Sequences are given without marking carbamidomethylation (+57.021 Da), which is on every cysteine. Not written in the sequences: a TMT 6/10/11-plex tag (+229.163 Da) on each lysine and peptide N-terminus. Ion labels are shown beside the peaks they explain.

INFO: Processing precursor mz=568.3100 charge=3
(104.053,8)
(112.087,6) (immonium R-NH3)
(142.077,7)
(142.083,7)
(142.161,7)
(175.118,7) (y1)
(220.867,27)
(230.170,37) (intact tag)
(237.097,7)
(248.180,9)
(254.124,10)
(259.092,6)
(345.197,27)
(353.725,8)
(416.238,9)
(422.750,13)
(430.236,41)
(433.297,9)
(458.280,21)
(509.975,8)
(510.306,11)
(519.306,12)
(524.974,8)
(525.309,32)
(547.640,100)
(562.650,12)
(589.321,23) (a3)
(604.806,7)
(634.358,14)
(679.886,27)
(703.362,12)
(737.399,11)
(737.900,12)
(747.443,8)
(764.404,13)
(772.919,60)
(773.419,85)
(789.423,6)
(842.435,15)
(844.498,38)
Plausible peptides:
1. QCVQQDAAVIVSR (60%)
2. anything else (40%)
Likely interfering peptide: DLMNRPLKEE, charge 3, m/z 568.32; its peaks: b2 458.280, y3 634.358, b4 703.362, y4 747.443, y5 844.498

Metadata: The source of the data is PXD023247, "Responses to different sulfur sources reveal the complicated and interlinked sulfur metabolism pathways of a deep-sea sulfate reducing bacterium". Source organism: Oceanidesulfovibrio marinus. The sample: run type: fraction series; strain: CS1; material: cells. Proteins were digested with trypsin. Acquired on Q Exactive Plus with HCD.